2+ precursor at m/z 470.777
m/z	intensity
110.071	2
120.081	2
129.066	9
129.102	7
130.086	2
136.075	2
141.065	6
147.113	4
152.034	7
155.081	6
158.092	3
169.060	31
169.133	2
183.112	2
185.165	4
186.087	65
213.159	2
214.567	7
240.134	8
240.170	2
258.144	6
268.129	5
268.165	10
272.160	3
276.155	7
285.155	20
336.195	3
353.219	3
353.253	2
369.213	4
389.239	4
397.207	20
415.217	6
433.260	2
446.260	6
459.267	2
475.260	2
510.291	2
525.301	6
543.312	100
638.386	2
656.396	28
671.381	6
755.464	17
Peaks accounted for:
147.113 → y(1) +K
276.155 → y(2) +E
389.239 → y(3) +L
446.260 → y(4) +G
543.312 → y(5) +P
272.160 → y(5)^2+
656.396 → y(6) +I
755.464 → y(7) +V
186.087 → b(2) +GQ
285.155 → b(3) +V
129.102 → y(1)-18
130.086 → y(1)-17
258.144 → y(2)-18
525.301 → y(5)-18
638.386 → y(6)-18
433.260 → y(8)-18^2+
169.060 → b(2)-17
268.129 → b(3)-17
158.092 → a(2)
155.081 → PG internal
185.165 → VI-28 internal
213.159 → VI internal
268.165 → IPG internal
397.207 → PGLE internal
Possible peptides:
#1 GQVIPGLEK (99%)
Formula: C42H73N11O13
Explained intensity: 82%
Cleavages seen: 7 of 8
Neutral mass: 939.539 Da
Order not shown by the fragments: G1-Q2

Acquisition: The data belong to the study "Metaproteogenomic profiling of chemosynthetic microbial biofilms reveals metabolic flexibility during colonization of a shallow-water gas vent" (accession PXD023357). The sample: organism: microbial mat metagenome (Epsilon- and Gammaproteobacteria); material: filamentous microbial biofilm; setting: shallow-water marine gas vent, about 3 m depth; extract: total protein, Laemmli buffer and urea, in-gel trypsin digest; method: label-free nanoLC-MS/MS, C18, Q Exactive HF, data-dependent acquisition. Cleavage enzyme: trypsin.